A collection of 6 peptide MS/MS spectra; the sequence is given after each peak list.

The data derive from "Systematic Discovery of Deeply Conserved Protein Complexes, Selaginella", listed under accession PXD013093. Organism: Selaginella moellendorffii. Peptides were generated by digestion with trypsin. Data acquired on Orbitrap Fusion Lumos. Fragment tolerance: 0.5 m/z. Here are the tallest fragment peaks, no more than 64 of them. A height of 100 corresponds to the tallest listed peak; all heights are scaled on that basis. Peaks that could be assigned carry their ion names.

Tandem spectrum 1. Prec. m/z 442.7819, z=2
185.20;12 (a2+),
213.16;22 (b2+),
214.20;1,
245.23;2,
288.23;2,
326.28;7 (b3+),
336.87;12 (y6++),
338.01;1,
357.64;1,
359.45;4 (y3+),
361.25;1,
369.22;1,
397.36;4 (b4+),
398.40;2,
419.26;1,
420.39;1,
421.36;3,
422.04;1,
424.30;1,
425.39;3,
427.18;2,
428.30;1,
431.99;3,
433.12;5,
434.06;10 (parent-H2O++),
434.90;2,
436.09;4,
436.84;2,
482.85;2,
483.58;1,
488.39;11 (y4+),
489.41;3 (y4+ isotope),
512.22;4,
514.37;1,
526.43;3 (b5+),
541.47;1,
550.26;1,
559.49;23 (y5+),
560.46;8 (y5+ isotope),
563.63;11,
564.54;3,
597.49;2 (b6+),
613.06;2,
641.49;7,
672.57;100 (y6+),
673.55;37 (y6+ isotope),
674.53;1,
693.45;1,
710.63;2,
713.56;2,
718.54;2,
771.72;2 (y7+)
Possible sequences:
* LVIAEALR - 0.99
PTMs: none | Mass error: +0.2 ppm | Measured neutral mass: 883.549 Da

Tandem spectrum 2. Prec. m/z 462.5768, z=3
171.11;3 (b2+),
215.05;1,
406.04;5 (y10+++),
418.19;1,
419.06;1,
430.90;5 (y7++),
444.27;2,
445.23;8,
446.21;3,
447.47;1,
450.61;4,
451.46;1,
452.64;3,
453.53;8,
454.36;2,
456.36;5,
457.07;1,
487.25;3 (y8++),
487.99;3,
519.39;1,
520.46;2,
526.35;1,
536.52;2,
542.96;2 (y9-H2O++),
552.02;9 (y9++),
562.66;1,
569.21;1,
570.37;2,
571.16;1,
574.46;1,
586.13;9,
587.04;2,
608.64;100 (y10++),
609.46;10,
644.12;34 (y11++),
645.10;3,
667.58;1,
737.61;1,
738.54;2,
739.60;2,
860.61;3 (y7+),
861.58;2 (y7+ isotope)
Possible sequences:
* VALEIPEDDEKK - 0.99
PTMs: none | Mass error: -0.0 ppm | Measured neutral mass: 1384.709 Da

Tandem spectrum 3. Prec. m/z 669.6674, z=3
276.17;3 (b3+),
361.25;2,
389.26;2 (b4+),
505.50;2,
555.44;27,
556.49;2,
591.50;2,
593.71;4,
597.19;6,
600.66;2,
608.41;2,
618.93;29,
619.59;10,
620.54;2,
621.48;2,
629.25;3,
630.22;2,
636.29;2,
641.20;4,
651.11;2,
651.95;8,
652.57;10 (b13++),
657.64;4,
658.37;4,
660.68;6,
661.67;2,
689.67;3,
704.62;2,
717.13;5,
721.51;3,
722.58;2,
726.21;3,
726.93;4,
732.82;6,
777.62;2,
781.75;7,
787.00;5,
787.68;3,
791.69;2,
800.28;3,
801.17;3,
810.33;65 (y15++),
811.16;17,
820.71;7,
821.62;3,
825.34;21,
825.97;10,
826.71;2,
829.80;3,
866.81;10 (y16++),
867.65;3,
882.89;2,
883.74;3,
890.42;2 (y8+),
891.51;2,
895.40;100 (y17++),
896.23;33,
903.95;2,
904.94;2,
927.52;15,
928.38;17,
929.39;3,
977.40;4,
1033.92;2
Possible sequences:
* SMGLGENDLSIVSFHSVSK - 0.99
PTMs: none | Mass error: +1.2 ppm | Measured neutral mass: 2005.980 Da

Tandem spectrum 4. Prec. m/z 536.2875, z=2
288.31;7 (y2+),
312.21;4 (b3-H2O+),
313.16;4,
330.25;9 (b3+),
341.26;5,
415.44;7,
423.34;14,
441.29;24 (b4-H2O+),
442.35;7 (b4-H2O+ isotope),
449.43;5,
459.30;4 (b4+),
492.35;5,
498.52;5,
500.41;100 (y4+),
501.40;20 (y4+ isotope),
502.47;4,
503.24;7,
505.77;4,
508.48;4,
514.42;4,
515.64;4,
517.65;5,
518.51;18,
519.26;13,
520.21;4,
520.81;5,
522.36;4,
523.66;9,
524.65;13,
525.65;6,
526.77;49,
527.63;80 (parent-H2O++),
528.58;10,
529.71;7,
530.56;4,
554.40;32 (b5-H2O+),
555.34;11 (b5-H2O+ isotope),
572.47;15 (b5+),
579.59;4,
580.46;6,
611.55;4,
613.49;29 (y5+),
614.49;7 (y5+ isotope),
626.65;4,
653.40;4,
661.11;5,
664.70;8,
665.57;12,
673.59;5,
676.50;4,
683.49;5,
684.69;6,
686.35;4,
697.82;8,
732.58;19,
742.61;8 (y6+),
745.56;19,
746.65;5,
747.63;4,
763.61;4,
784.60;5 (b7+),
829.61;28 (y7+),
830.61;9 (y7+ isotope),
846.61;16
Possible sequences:
* ELSELPDLR - 0.99
PTMs: none | Mass error: -0.3 ppm | Measured neutral mass: 1070.560 Da

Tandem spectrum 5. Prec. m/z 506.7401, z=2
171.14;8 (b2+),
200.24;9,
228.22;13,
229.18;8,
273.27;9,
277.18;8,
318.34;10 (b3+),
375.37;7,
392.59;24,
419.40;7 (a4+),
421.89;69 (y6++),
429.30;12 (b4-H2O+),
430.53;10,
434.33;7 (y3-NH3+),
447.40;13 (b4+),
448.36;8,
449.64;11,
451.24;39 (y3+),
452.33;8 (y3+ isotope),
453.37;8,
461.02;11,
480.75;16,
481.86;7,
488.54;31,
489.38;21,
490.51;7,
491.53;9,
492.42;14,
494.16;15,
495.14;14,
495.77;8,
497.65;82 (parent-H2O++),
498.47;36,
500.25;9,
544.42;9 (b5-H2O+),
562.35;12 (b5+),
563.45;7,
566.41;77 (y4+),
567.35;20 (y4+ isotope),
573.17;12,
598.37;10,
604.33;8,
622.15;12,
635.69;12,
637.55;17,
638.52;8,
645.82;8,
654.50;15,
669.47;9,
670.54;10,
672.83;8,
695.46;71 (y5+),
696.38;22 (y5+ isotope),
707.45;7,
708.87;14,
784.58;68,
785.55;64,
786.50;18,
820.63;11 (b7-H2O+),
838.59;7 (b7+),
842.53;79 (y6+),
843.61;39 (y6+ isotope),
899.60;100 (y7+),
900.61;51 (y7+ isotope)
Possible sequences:
* IGFEDFER - 0.99
PTMs: none | Mass error: -0.5 ppm | Measured neutral mass: 1011.466 Da

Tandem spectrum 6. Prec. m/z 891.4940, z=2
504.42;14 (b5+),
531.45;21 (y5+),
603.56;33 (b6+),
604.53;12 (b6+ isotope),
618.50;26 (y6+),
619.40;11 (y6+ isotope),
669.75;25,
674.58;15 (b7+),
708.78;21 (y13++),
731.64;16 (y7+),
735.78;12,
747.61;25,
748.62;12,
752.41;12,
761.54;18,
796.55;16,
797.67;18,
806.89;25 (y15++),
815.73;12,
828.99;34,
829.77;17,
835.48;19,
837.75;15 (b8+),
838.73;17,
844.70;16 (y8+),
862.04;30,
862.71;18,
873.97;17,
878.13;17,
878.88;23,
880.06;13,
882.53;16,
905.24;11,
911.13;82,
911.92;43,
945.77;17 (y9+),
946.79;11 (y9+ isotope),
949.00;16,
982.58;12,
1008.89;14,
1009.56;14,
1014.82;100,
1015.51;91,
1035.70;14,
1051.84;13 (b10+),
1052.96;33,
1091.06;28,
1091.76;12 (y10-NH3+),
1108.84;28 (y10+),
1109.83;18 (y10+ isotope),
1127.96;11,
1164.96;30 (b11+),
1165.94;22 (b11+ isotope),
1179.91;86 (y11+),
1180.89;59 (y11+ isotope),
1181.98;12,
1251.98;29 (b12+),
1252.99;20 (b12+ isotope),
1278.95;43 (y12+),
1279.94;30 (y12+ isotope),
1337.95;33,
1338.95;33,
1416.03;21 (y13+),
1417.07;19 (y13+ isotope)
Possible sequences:
* LGPVHVAYTLLSPASEK - 0.99
PTMs: none | Mass error: +0.6 ppm | Organism: Selaginella moellendorffii | Measured neutral mass: 1780.973 Da